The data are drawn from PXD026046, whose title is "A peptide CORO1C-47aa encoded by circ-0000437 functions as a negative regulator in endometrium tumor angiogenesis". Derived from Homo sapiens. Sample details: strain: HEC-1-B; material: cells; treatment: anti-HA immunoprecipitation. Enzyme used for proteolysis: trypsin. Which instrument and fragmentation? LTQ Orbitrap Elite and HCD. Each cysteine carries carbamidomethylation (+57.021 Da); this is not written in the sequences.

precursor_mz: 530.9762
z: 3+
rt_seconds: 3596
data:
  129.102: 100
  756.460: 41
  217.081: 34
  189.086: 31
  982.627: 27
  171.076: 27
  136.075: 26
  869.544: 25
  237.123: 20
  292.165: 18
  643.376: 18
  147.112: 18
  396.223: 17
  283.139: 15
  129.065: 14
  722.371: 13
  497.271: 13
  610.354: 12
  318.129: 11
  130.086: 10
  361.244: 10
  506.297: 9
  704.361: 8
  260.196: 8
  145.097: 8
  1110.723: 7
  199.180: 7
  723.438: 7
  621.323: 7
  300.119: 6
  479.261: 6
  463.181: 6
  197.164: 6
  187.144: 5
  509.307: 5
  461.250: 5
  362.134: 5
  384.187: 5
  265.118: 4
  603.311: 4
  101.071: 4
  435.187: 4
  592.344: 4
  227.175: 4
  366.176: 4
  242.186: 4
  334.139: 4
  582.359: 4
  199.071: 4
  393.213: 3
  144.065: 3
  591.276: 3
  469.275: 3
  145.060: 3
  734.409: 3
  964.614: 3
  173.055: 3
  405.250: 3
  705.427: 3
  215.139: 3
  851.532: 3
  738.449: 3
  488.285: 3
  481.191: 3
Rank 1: TDTYKLILN(-nh3)GKTLK (likely, 75%)
Neutral mass: 1589.907 Da
Fragment annotation: 129.102: y1-H2O; 756.460: y7; 217.081: b2; 189.086: a2; 982.627: y9; 136.075: immonium Y; 869.544: y8; 237.123: int(TY-CO); 292.165: int(YK); 643.376: y6; 147.112: y1; 396.223: int(LN(-nh3)GK); 283.139: int(N(-nh3)GK); 722.371: b6; 318.129: b3; 130.086: y1-NH3; 361.244: y3; 506.297: int(TYKL); 704.361: b6-H2O; 260.196: y2; 1110.723: y10; 199.180: int(LI-CO); 300.119: b3-H2O; 463.181: b4-H2O; 187.144: int(TL-CO); 384.187: int(N(-nh3)GKT); 265.118: int(TY); 227.175: int(LI); 242.186: y2-H2O; 199.071: b2-H2O; 393.213: int(TYK); 591.276: b5-H2O; 964.614: y9-H2O; 405.250: int(YKL); 215.139: int(TL); 851.532: y8-H2O; 738.449: y7-H2O; 481.191: b4